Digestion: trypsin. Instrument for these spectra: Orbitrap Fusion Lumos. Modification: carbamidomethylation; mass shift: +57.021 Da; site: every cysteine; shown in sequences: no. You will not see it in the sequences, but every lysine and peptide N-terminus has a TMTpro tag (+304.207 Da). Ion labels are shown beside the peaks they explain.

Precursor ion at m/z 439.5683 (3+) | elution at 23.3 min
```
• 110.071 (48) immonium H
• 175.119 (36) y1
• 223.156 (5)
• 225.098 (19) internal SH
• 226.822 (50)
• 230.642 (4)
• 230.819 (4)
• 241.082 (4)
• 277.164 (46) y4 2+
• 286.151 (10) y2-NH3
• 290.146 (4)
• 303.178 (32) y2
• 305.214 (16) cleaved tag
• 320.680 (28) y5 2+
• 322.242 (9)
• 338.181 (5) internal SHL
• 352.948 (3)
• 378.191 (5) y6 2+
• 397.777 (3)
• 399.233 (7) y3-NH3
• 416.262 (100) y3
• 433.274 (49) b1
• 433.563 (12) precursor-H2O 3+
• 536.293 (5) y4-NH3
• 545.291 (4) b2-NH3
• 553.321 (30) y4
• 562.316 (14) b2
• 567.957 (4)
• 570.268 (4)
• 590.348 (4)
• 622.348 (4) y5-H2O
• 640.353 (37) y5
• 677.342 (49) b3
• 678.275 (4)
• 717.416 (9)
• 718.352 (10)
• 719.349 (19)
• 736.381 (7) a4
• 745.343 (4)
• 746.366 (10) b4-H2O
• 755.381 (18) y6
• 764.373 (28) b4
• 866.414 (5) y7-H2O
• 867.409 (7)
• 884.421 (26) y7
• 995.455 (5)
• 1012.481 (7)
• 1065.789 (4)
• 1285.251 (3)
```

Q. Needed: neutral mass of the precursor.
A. It is 1315.683 Da, since (m/z − 1.00728) × 3 gives that value.

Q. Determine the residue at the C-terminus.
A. That is arginine (R).

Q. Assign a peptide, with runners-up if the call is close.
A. QEDSHLQR [very strong, 99%]

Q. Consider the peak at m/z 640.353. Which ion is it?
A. It is y5 at m/z 640.353: the last 5 residues (SHLQR), charge 1+.

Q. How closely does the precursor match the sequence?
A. The calculated m/z comes out at 439.5674, for an error of +1.9 ppm.

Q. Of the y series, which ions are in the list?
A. y1, y2, y3, y4, y5, y6 and y7.

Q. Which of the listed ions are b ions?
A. b1, b2, b3 and b4.